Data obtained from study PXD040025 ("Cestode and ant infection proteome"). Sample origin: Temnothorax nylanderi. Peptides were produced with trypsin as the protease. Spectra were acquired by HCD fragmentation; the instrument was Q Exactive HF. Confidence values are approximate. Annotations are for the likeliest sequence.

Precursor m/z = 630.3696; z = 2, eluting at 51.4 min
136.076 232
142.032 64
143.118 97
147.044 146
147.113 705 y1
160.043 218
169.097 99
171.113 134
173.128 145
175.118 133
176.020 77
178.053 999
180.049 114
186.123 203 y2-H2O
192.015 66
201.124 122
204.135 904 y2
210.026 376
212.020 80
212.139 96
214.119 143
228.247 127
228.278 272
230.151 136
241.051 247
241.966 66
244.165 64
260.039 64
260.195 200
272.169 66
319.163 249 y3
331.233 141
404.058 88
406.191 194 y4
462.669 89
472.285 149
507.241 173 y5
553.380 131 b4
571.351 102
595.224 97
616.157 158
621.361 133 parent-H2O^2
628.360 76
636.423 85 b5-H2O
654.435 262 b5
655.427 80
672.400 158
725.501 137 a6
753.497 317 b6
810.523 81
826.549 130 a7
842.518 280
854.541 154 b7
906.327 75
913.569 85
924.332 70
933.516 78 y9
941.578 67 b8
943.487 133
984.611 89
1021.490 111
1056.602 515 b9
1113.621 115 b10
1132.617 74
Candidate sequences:
1. [Carbamidomethyl]-RIIITVTSDGK (0.60)